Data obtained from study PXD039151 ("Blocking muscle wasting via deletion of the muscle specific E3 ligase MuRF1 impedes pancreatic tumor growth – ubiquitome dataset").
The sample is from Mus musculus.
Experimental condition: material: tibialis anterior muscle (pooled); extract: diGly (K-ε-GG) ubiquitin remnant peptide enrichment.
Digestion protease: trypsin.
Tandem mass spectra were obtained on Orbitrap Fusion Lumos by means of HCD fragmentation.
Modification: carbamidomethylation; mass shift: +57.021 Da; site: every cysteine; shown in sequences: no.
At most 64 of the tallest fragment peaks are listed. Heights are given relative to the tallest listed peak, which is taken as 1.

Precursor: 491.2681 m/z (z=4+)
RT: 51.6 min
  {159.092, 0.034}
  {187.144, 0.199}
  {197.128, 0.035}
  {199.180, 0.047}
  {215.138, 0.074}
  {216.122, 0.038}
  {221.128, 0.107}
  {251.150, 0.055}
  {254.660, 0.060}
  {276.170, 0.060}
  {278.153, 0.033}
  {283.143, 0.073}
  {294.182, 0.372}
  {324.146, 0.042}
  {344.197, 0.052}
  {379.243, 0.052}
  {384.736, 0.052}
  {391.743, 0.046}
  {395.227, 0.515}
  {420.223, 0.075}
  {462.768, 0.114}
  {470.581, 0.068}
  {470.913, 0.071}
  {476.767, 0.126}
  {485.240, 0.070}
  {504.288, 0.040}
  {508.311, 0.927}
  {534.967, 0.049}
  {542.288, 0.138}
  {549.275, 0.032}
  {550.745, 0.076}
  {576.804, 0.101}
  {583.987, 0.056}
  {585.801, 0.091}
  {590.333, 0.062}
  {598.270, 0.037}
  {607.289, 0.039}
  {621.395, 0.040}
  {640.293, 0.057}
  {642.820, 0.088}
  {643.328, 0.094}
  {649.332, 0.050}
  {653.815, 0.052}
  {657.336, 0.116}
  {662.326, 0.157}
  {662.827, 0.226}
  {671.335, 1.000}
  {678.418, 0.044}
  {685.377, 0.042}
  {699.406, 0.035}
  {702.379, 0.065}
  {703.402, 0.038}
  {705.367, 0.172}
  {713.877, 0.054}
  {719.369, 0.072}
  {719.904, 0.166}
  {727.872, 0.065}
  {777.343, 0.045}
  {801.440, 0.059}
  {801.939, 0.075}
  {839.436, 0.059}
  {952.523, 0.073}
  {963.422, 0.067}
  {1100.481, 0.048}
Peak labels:
mz,ion
294.18,y2 +FK
395.23,y3 +T
508.31,y4 +I
254.66,y4++
621.40,y5 +I
678.42,y6 +G
379.24,b3 +KLH
702.38,b5 +WH
839.44,b6 +H
420.22,b6++
952.52,b7 +L
476.77,b7++
542.29,b8++ +M
585.80,b9++ +S
642.82,b10++ +N
671.34,b11++ +G
727.87,b12++ +I
276.17,y2-H2O
576.80,b9-H2O++
662.33,b11-H2O++
662.83,b11-NH3++
719.37,b12-NH3++
187.14,internal-IT-CO
197.13,internal-IT-H2O
215.14,internal-IT
251.15,internal-LH
324.15,internal-HW
159.09,W immonium
ID: KLHWHHLMSNGIITFK (near certain)
PTMs: none
Chemical formula: C92H140N26O20S
Calculated mass: 1961.0458 Da
Mass error: -1.3 ppm
Explained intensity: 68%
Bonds covered: 11 of 15
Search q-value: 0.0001
Source protein: Cullin-5 (Cul5, Q9D5V5)
Protein positions: 570-585
Organism: Mus musculus